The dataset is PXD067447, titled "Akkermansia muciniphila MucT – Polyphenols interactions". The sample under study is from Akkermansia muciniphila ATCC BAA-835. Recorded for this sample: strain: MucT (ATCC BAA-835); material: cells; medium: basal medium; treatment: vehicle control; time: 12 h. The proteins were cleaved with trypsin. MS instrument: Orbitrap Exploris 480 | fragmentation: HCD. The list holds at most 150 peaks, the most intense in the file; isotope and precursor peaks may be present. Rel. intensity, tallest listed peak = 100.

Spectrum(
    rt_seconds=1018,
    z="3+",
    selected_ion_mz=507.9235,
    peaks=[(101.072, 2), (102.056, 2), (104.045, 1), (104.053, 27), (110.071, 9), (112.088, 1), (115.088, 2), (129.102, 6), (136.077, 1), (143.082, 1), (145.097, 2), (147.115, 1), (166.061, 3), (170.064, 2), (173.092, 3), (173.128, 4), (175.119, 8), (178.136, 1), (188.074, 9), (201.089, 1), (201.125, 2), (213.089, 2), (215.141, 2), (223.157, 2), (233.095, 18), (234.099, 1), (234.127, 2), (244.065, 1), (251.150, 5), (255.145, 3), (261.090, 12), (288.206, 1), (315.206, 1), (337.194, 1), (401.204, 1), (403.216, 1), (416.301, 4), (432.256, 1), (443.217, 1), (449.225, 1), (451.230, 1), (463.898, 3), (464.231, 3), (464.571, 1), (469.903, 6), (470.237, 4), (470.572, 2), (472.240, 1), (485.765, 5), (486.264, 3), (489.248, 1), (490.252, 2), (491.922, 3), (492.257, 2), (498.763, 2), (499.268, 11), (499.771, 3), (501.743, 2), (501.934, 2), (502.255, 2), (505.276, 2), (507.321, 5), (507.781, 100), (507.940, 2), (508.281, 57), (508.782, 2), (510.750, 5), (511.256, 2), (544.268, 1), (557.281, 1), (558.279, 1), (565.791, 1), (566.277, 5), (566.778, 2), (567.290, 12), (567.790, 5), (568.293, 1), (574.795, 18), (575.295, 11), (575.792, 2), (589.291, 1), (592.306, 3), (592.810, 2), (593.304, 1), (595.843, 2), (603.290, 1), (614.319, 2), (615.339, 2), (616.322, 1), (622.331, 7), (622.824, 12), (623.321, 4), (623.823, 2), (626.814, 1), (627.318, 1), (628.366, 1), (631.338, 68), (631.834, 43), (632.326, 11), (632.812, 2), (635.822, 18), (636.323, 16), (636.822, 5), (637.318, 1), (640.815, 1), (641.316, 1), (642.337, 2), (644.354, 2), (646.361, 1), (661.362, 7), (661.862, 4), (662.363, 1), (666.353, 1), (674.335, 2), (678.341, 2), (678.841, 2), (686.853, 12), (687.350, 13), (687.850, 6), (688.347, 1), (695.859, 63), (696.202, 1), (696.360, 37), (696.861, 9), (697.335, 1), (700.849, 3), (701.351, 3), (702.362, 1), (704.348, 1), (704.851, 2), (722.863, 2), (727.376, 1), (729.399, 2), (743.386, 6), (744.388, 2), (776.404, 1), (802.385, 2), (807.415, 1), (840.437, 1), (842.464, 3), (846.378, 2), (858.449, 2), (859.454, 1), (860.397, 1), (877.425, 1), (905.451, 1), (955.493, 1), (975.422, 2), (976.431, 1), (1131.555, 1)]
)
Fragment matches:
* 631.338 = y10^2
* 695.859 = y11^2
* 631.834 = y10^2 M+1
* 696.360 = y11^2 M+1
* 104.053 = imm(M)
* 574.795 = y9^2
* 233.095 = a2
* 687.350 = y11-17^2
* 686.853 = y11-18^2
* 261.090 = b2
* 622.824 = y10-17^2
* 575.295 = y9^2 M+1
* 696.861 = y11^2 M+2
* 622.331 = y10-18^2
* 687.850 = y11-17^2 M+1
* 129.102 = y1-18
* 566.277 = y9-17^2
* 416.301 = y3
* 173.128 = internal-IS-28
* 623.321 = y10-17^2 M+1
* 486.264 = internal-EISR
* 575.792 = y9^2 M+2
* 566.778 = y9-17^2 M+1
* 644.354 = y5-18
* 201.125 = internal-IS
* 623.823 = y10-17^2 M+2
* 102.056 = imm(E)
* 905.451 = y7
* 688.347 = y11-17^2 M+2
* 565.791 = y9-18^2
* 112.088 = imm(R-17)
* 776.404 = y6
* 234.099 = a2 M+1
* 147.115 = y1
* 1131.555 = y9-17
* 860.397 = b7
Top hit: MEISRENMDRLK, very strong
PTMs: none | Chemical formula: C61H108N20O21S2 | Calculated monoisotopic mass: 1520.7439 Da | Share of listed intensity explained: 47% | Protein match: Uncharacterized protein (Amuc_0513, B2UNY1) | Protein positions: 287-298 | Species: Akkermansia muciniphila | Observed mass: 1520.749 Da
Looks chimeric with: RELGWTPR, 2+, precursor 507.78. Ions: y1 175.119, y5 616.322, b5 642.337, b6 743.386, b7 840.437, y7 858.449